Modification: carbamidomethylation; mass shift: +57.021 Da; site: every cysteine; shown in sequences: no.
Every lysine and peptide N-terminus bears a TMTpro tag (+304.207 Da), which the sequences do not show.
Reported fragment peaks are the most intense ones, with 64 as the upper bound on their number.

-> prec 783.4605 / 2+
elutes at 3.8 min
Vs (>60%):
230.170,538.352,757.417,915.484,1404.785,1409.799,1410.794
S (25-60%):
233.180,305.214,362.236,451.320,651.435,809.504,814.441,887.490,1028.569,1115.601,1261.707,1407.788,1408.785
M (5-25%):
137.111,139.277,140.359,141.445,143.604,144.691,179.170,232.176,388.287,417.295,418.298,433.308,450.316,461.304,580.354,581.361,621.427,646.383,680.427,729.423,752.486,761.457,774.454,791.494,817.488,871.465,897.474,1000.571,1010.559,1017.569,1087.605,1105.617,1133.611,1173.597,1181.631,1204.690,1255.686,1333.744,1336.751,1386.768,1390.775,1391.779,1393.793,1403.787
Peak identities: 451.32 y(1); 538.35 y(2); 651.44 y(3); 752.49 y(4); 809.50 y(5); 1105.62 y(8); 1204.69 y(9); 362.24 b(1); 461.30 b(2); 757.42 b(5); 814.44 b(6); 915.48 b(7); 1028.57 b(8); 1115.60 b(9); 791.49 y(5)-H2O; 1087.61 y(8)-H2O; 897.47 b(7)-H2O; 1010.56 b(8)-H2O; 433.31 a(2); 729.42 a(5); 887.49 a(7); 1000.57 a(8); 774.45 parent-H2O++; 305.21 intact tag
Proposed peptides:
#1 GVD[Dehydrated]AQGTLSK | 0.85
Modifications: dehydration on D3
Molecular formula: C56[13C]14H118N14[15N]4O21
Precursor error: -0.4 ppm
Share of listed intensity explained: 49%
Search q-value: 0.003
Source protein: Myelin basic protein (MBP, P02686)
Protein positions: 277-286
Measured neutral mass: 1564.906 Da
Order taken from the database: D3-Q5

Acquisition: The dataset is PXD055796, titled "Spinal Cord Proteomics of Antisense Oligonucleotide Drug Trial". Taxonomy: Homo sapiens. Conditions of this sample: run type: fraction series; material: spinal cord tissue; extract: high-pH reversed-phase peptide fraction; fraction: 06. Proteins were proteolysed with trypsin. Fragmentation by HCD; spectra measured on Orbitrap Astral.